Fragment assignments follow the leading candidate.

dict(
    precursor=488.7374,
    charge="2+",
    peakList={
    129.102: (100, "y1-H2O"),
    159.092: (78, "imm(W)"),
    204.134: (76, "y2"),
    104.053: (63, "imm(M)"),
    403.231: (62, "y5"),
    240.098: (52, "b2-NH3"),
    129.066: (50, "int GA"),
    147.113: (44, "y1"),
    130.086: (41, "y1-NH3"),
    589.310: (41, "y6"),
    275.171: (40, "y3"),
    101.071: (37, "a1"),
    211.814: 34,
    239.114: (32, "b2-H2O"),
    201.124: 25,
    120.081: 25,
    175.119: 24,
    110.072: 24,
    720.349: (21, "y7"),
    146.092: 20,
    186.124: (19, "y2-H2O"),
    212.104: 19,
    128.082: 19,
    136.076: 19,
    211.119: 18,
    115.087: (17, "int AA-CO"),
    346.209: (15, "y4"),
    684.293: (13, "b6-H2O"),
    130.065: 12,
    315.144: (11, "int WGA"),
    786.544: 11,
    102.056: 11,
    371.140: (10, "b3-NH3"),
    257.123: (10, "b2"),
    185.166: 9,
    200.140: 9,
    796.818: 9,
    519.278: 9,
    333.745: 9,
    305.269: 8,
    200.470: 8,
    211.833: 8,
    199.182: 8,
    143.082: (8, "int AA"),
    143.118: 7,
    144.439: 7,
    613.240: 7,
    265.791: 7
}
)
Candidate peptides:
1. QQMWGAAGK, near certain, 99%
Mods: none
Theoretical neutral mass: 975.4596 Da
Error: +0.6 ppm
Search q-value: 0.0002
Species: Cupriavidus necator
Observed mass: 975.460 Da

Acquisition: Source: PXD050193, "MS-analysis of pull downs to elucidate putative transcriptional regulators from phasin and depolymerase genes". The origin of the sample is Cupriavidus necator H16. Conditions of this sample: strain: Re2058/pCB113 (derived from H16); material: promoter pull-down eluate from crude protein extract; medium: mineral salts medium with canola oil and urea; treatment: promoter DNA pull-down. Enzymatic digestion was performed using trypsin. Spectrometer: Q Exactive HF. Fragment peaks have been charge-reduced to 1+ wherever their charge could be determined.